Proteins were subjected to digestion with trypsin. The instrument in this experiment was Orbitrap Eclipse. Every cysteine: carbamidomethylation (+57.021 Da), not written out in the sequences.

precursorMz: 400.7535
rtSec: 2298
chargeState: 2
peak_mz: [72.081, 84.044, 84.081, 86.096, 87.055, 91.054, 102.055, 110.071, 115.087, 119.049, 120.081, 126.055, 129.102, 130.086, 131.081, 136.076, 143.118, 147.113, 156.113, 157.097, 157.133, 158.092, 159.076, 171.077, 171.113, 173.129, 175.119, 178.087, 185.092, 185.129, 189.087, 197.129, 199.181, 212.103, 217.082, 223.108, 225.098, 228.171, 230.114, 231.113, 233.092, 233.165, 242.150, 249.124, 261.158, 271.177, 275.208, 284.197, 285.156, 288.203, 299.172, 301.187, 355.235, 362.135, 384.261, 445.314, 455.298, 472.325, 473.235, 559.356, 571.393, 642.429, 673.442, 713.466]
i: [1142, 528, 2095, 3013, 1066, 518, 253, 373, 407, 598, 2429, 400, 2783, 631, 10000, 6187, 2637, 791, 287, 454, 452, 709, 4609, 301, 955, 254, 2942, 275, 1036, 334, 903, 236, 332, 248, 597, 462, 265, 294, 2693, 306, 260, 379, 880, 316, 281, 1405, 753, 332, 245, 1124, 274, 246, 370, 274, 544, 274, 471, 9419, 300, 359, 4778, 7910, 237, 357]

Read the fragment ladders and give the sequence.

Precursor at m/z 400.7535 and 2+, hence neutral mass 799.492 Da.

y ions: C-terminus first, starting mass water plus a proton (19.018):
y1 175.119: +156.101 = R
y2 288.203: +113.084 = L/I
y4 472.325: +184.122 = a gap that could be A + L/I
y5 571.393: +99.068 = V
y6 642.429: +71.036 = A
y7 713.466: +71.037 = A
The gap from the last y ion to the whole peptide (MH+) is 87.03, which corresponds to S

b ions, from the N-terminus, starting at a proton (1.007):
b2 159.076: +158.069 = a gap that could be A + S, or G + T
b3 230.114: +71.038 = A

Together the steps give SAAV<184.122>LR, with each open stretch written as its mass. L stands for leucine or isoleucine, which have the same mass.

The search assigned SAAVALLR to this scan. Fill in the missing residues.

AL weighs 184.121, for the gap of 184.122.
Whole peptide: calculated 799.492 Da, measured 799.492.

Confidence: firm, 99%
Peak labels:
* 175.12 = y_1
* 288.20 = y_2
* 472.33 = y_4
* 571.39 = y_5
* 642.43 = y_6
* 713.47 = y_7
* 159.08 = b_2
* 230.11 = b_3
* 158.09 = y_1-NH3
* 271.18 = y_2-NH3
* 384.26 = y_3-NH3
* 455.30 = y_4-NH3
* 212.10 = b_3-H2O
* 131.08 = a_2
* 143.12 = internal AV-CO
* 157.13 = internal AL-CO
* 171.11 = internal AV
* 185.13 = internal AL
* 242.15 = internal AAV
* 284.20 = internal VAL
* 355.24 = internal AVAL
* 72.08 = Imm-V
* 86.10 = Imm-L/I